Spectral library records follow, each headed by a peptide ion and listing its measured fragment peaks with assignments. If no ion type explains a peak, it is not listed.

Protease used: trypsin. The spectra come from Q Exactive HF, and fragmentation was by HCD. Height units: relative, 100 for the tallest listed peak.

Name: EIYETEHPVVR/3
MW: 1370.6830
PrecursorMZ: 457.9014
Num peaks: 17
136.076 100 Imm-Y
158.092 12 y1-NH3
175.119 54 y1
215.139 24 a2
225.123 5 b2-H2O
235.657 5 y4 2+
243.134 4 b2
274.187 9 y2
304.189 16 y5 2+
419.231 12 y7 2+
470.309 54 y4
474.747 16 y8-H2O 2+
483.756 7 y8 2+
565.288 6 y9 2+
607.367 14 y5
736.414 5 y6
837.454 9 y7
Estimated confidence: very strong, 99%

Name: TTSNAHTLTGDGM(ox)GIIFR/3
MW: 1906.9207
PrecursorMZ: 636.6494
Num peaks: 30
120.081 31 Imm-F
158.092 14 y1-NH3
175.107 47 a2
175.119 48 y1
185.092 23 b2-H2O
203.102 38 b2
305.161 9 y2-NH3
322.187 31 y2
410.178 18 int. SNAH
435.272 81 y3
548.357 16 y4
605.378 100 y5
713.319 12 b7
745.431 31 y7-CH4SO
809.431 27 y7
821.418 9 y16-CH4SO 2+
821.922 12 y16-CH4SO 2+ 13C
826.405 12 b8
844.414 11 y16-H2O 2+
853.421 16 y16 2+
860.456 9 y8-CH4SO
917.486 23 y9-CH4SO
981.480 15 y9
1018.534 27 y10-CH4SO
1082.522 18 y10
1131.614 12 y11-CH4SO
1156.524 18 b12
1195.604 11 y11
1232.654 15 y12-CH4SO
1296.654 10 y12
Estimated confidence: very strong, 99%

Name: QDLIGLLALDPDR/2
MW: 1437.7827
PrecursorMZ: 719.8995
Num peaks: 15
175.119 95 y1
226.081 13 b2-H2O
244.092 42 b2
339.166 16 b3-H2O
340.151 12 b3-NH3
357.177 58 b3
387.199 100 y3
502.223 15 y4
510.258 19 b5-NH3
615.311 17 y5
686.353 35 y6
799.434 42 y7
912.516 13 y8
969.536 71 y9
1082.620 28 y10
Estimated confidence: very strong, 99%

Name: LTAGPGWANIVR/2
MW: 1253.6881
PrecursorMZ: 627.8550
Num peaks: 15
159.093 27 Imm-W
175.119 100 y1
187.145 23 a2
197.129 38 b2-H2O
215.140 23 b2
230.114 13 int. TAG
268.167 21 b3-H2O
274.189 18 y2
456.756 49 y8 2+
485.270 17 y9 2+
572.354 61 y5
815.456 27 y7
912.509 55 y8
969.533 43 y9
1040.568 48 y10
Estimated confidence: very strong, 99%

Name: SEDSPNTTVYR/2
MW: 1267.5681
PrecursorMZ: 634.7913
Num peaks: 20
136.076 17 Imm-Y
157.109 6 y1-H2O
158.093 14 y1-NH3
175.119 60 y1
189.087 60 a2
199.072 8 b2-H2O
217.082 53 b2
314.098 6 b3-H2O
332.108 30 b3
338.182 36 y2
419.143 9 b4
425.724 15 y7 2+
437.251 10 y3
538.298 15 y4
639.343 17 y5
753.395 19 y6
850.441 100 y7
937.472 40 y8
1034.497 6 y9-H2O
1052.504 58 y9
Estimated confidence: very strong, 99%